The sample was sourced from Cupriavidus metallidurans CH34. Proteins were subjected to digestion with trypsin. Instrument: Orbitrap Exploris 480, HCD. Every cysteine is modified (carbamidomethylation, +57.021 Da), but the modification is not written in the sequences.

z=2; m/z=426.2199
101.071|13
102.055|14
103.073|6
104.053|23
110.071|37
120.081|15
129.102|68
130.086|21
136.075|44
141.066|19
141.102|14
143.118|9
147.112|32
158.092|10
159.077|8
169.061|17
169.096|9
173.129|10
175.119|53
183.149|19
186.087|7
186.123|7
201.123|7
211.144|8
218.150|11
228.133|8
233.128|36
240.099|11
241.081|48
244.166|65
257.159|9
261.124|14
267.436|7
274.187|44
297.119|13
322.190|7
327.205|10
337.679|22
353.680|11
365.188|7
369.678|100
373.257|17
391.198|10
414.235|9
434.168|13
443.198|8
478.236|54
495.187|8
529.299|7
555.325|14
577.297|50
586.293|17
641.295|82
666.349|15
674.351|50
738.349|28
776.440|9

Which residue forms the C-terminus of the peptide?
K, lysine.

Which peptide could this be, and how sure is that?
LPYSM(+15.99)PK, probability 99%

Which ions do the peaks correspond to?
y(1) +K: 147.112
y(2) +P: 244.166
y(3) +M(+15.99): 391.198
y(4) +S: 478.236
y(5) +Y: 641.295
y(6) +P: 738.349
y(6)^2+: 369.678
b(2) +LP: 211.144
y(1)-H2O: 129.102
y(1)-NH3: 130.086
y(3)-CH4SO: 327.205
y(4)-CH4SO: 414.235
y(5)-CH4SO: 577.297
y(6)-CH4SO: 674.351
y(6)-CH4SO^2+: 337.679
a(2): 183.149
internal-PYSM(+15.99): 495.187
Imm-M: 104.053
Imm-Y: 136.075